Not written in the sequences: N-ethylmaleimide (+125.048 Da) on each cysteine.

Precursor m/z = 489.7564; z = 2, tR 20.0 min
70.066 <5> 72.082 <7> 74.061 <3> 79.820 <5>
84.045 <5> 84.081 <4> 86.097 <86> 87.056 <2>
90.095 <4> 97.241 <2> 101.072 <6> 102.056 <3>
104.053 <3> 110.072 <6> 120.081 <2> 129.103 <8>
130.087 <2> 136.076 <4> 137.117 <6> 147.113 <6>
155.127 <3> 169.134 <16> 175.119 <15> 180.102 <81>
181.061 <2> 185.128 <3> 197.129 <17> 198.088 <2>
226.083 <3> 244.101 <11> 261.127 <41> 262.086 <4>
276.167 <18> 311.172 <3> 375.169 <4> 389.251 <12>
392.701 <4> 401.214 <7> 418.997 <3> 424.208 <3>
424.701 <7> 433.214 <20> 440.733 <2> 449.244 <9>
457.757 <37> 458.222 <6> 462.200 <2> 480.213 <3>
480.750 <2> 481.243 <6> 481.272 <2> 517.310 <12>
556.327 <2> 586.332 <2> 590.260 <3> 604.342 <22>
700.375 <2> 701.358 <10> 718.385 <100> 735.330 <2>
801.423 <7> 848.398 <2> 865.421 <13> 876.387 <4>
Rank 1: LM[Oxidation]NSQITR - 99%
PTMs: oxidation on M2 | Chemical formula: C39H71N13O14S | Theoretical neutral mass: 977.4964 Da | Matched intensity: 68% | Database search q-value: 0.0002 | Source protein: non-specific serine/threonine protein kinase (Pak3, A0A0B4KGS4) | Order not shown by the fragments: none
Annotated peaks: 175.119 [y1 +R] | 276.167 [y2 +T] | 389.251 [y3 +I] | 517.310 [y4 +Q] | 604.342 [y5 +S] | 718.385 [y6 +N] | 865.421 [y7 +M[Oxidation]] | 433.214 [y7(2+)] | 261.127 [b2 +LM[Oxidation]] | 375.169 [b3 +N] | 462.200 [b4 +S] | 590.260 [b5 +Q] | 586.332 [y5-18] | 700.375 [y6-18] | 701.358 [y6-17] | 801.423 [y7-64] | 848.398 [y7-17] | 401.214 [y7-64(2+)] | 424.208 [y7-18(2+)] | 424.701 [y7-17(2+)] | 197.129 [b2-64] | 311.172 [b3-64] | 457.757 [parent-64(2+)] | 480.750 [parent-18(2+)] | 481.243 [parent-17(2+)] | 262.086 [internal M[Oxidation]N] | 74.061 [immonium T] | 84.045 [immonium Q-17] | 86.097 [immonium L/I] | 87.056 [immonium N] | 101.072 [immonium Q] | 104.053 [immonium M]

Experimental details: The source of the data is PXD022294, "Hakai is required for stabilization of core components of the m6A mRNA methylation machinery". The sample is from Drosophila melanogaster. The sample: strain: S2R+; material: cells; silac mix: Hakai knockdown (heavy) vs lacZ control knockdown (light), forward. The enzyme used for digestion was trypsin. Instrument = Q Exactive Plus; fragmentation = HCD.